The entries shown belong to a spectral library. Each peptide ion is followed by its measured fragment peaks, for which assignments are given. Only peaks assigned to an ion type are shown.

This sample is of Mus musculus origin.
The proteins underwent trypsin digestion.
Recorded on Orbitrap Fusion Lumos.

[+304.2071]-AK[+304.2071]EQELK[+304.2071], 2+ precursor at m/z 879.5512
305.21 52 whole tag
348.26 21 a1
376.25 48 b1
451.32 100 y1
564.40 41 y2
693.44 45 y3
780.55 21 a2
808.55 47 b2
821.50 47 y4
871.04 17 p-NH3²⁺
909.60 19 a3
932.54 13 y5-H2O
937.59 78 b3
950.54 31 y5
1065.65 37 b4
1194.69 96 b5
1307.78 55 b6
1382.84 15 y6
Probability: 99%